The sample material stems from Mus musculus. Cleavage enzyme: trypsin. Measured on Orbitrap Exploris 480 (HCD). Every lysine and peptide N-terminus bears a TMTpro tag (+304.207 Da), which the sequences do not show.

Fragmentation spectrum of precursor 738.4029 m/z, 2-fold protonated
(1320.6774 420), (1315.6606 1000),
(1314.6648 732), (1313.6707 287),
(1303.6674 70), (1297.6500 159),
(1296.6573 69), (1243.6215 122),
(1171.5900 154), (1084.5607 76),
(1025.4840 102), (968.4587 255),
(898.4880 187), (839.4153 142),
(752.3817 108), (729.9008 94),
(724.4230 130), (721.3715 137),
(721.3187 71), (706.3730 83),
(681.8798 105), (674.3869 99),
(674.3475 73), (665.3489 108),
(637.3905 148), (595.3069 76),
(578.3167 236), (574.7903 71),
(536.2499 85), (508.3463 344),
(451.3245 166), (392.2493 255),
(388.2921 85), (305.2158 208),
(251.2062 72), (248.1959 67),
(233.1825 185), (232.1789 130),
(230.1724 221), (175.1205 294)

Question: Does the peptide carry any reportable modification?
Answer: Nope.

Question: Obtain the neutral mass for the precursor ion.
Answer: 1474.791 Da; that is (m/z − 1.00728) times 2.

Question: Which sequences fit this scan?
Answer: SGESSSEGK 99%

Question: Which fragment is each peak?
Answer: y2 (508.3463); b7 (968.4587); b1 (392.2493); b3 (578.3167); cleaved tag (305.2158); y6 (898.4880); y1 (451.3245); y3 (637.3905); b6 (839.4153); y4 (724.4230); b4 (665.3489); b5 (752.3817); b8 (1025.4840); y8 (1084.5607)

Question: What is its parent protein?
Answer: Protein phosphatase 1 regulatory inhibitor subunit 16B (Ppp1r16b, Q8VHQ3), residues 510 to 518.

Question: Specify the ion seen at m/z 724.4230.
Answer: At m/z 724.4230: y4, corresponding to the last 4 residues (SEGK), charge 1+.

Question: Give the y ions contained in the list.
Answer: y1, y2, y3, y4, y6 and y8.